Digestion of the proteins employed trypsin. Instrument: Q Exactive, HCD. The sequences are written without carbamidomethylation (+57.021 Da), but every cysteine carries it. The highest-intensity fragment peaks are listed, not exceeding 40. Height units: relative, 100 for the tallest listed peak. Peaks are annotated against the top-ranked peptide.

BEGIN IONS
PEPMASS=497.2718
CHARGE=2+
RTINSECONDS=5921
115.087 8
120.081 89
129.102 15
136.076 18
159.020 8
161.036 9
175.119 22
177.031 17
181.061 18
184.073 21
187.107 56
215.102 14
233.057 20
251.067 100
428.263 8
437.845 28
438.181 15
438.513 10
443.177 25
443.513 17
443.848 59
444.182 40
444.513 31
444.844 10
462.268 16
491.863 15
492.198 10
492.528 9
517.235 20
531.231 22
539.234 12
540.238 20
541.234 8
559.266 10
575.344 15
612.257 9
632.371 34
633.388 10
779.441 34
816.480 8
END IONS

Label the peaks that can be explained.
[(175.119, "y1"), (462.268, "y4"), (575.344, "y5"), (632.371, "y6"), (779.441, "y7"), (215.102, "b2"), (187.107, "a2"), (120.081, "immonium F")]

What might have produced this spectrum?
DVFGLSSLR
Conf.: 0.99

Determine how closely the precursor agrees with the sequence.
The mass error is 0.0 ppm, as the calculated m/z is 497.2718.

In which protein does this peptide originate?
DUF1990 domain-containing protein (D9Q98_005421, A0A9D4TLS4), residues 47 to 55.

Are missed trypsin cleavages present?
No.